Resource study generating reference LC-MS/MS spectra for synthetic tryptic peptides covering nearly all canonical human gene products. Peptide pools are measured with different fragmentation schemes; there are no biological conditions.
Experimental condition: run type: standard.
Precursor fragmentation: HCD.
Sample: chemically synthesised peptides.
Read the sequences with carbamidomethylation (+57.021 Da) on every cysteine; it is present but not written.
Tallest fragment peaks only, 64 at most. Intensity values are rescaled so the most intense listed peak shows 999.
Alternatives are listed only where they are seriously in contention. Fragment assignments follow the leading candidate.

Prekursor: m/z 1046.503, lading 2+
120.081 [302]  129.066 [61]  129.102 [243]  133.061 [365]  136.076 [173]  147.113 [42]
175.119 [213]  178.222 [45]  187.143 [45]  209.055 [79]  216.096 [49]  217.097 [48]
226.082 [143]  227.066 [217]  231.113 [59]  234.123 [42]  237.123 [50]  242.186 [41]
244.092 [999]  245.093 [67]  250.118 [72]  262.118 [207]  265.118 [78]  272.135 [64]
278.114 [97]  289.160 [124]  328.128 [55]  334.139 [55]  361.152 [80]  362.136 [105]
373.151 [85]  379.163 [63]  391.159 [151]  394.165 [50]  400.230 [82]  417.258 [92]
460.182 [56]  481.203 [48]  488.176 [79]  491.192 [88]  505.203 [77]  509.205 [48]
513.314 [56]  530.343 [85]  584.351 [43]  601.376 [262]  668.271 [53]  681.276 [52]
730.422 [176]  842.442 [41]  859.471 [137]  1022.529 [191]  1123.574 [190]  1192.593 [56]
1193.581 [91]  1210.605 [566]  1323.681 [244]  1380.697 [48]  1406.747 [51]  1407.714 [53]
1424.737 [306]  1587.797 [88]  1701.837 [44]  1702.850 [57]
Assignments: [(175.119, "y1+ +R"), (289.160, "y2+ +N"), (417.258, "y3+ +K"), (530.343, "y4+ +L"), (601.376, "y5+ +A"), (730.422, "y6+ +E"), (859.471, "y7+ +E"), (1022.529, "y8+ +Y"), (1123.574, "y9+ +T"), (1210.605, "y10+ +S"), (1323.681, "y11+ +L"), (1424.737, "y12+ +T"), (1587.797, "y13+ +Y"), (1701.837, "y14+ +N"), (244.092, "b2+ +DQ"), (391.159, "b3+ +F"), (505.203, "b4+ +N"), (668.271, "b5+ +Y"), (272.135, "y2-NH3+"), (400.230, "y3-NH3+"), (513.314, "y4-NH3+"), (584.351, "y5-NH3+"), (842.442, "y7-NH3+"), (1192.593, "y10-H2O+"), (1193.581, "y10-NH3+"), (1406.747, "y12-H2O+"), (1407.714, "y12-NH3+"), (226.082, "b2-H2O+"), (227.066, "b2-NH3+"), (373.151, "b3-H2O+"), (488.176, "b4-NH3+"), (216.096, "a2+"), (234.123, "int FN-CO"), (237.123, "int YT-CO"), (242.186, "int LK"), (250.118, "int NY-CO"), (262.118, "int FN"), (265.118, "int YT"), (278.114, "int NY"), (361.152, "int NYT-H2O"), (379.163, "int NYT"), (120.081, "F immonium"), (136.076, "Y immonium"), (1702.850, "y14+ 13C")]
Candidate peptides: {"DQFNYTLSTYEEALKNR": "99%"}
Modified residues: none; Molecular formula: C92H138N24O32; Explained intensity: 79%; Backbone bonds with an ion: 15 of 16; Neutral mass: 2090.991 Da; Order not fixed by the main ion series: D1-Q2